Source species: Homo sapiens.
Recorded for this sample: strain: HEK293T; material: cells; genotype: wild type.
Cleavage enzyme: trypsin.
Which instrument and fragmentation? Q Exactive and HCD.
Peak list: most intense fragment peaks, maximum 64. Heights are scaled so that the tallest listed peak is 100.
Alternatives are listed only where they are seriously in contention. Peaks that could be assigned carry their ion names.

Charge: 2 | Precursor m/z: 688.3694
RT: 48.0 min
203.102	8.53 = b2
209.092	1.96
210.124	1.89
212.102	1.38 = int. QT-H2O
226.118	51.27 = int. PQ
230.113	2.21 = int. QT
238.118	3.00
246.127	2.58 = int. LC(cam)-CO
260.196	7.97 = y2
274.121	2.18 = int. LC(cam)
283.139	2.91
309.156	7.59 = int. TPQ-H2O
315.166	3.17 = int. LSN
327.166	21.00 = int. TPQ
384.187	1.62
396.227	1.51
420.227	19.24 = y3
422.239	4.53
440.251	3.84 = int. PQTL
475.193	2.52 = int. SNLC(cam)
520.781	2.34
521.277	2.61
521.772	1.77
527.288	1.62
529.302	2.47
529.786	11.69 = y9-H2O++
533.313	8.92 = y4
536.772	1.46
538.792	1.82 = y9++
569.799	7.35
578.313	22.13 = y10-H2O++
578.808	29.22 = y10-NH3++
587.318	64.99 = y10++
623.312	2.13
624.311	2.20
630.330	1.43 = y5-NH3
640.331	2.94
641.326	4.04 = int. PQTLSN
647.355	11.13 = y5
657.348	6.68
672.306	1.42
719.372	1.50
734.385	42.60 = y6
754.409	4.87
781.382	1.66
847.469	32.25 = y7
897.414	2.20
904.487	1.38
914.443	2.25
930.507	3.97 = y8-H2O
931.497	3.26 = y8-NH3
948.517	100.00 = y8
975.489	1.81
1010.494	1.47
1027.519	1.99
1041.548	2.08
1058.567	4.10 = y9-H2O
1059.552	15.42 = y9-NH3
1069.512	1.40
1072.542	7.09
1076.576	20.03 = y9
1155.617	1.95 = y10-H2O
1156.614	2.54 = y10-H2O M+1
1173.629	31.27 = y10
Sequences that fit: {"TTPQTLSNLC(cam)LK": "secure"}
Formula: C58H102N16O20S
Precursor error: +4.8 ppm
Share of listed intensity explained: 87%
Bond coverage: 9 of 11
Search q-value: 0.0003
Source protein: Protein argonaute-2 (AGO2, Q9UKV8)
Stretches of unproven order: L11-K12